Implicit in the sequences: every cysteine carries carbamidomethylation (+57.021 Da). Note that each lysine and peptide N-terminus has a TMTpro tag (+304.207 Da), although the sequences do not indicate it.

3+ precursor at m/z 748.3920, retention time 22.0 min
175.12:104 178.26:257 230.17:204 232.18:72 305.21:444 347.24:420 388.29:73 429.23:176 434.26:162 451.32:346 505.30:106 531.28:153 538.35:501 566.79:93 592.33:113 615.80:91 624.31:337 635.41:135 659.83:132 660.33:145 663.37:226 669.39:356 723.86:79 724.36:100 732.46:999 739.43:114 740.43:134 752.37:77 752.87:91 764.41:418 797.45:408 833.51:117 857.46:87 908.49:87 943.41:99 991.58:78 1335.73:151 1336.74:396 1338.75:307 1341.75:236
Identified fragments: intact tag (305.21) | b5^2 (429.23) | y1 (451.32) | b7^2 (531.28) | y2 (538.35) | b8^2 (566.79) | b9-NH3^2 (615.80) | b9^2 (624.31) | b10^2 (659.83) | b10^2 13C (660.33) | y3 (669.39) | b11^2 (723.86) | b11^2 13C (724.36) | y4 (740.43) | b12^2 (752.37) | b12^2 13C (752.87) | y5 (797.45) | b5 (857.46) | y6-NH3 (908.49)
Putative peptide: RHSGDFGADAQGAMSK, probability 99%
Mods: only the fixed ones
Molecular formula: C82[13C]14H153N25[15N]4O30S
Calculated monoisotopic mass: 2242.1410 Da
Precursor mass error: +5.9 ppm
Cleavages seen: 10 of 15
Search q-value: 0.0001
Species: Mus musculus
Likely co-fragmented peptide: EASATPPSK, 2+, precursor 748.44. Ions: b2 (505.30) | b3 (592.33) | y3 (635.41) | b4 (663.37) | y4 (732.46) | b5 (764.41) | y5 (833.51) | y7 (991.58)

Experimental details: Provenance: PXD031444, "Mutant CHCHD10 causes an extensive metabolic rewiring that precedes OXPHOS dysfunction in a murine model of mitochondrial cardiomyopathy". Species of origin: Mus musculus. Recorded for this sample: material: heart. enzyme=trypsin. Fragmentation: HCD; instrument: Orbitrap Fusion Lumos.